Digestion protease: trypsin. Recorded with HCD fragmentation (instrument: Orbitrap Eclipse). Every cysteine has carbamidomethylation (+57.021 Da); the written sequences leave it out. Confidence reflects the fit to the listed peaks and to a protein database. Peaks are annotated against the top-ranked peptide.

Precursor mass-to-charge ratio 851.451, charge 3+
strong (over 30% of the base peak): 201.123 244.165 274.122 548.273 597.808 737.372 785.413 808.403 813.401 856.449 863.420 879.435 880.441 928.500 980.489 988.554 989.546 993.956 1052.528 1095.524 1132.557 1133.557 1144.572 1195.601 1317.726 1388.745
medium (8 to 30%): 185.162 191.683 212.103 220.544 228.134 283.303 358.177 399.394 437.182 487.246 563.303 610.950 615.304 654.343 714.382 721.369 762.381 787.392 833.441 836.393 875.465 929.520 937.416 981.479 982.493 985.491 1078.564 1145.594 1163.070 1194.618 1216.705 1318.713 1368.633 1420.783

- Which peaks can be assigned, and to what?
  244.165 = y2+ | 487.246 = y4+ | 615.304 = y5+ | 714.382 = y6+ | 785.413 = y7+ | 856.449 = y8+ | 985.491 = y9+ | 1132.557 = y10+ | 813.401 = b7+ | 1095.524 = b10+ | 548.273 = b10++ | 1194.618 = b11+ | 597.808 = b11++ | 654.343 = b12++ | 1420.783 = b13+ | 1133.557 = y21-NH3++ | 875.465 = b16-H2O++

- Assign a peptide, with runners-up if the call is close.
  1) RLEEGDLPNAVLLFEAAVQQDPK (0.99)
Apparently also in the isolation window: LCYVALDFEQEMATAASSSSLEK, charge 3, m/z 850.73; its peaks: 274.122 = b2+ | 437.182 = b3+ | 563.303 = y5+ | 808.403 = y8+ | 879.435 = y9+ | 980.489 = y10+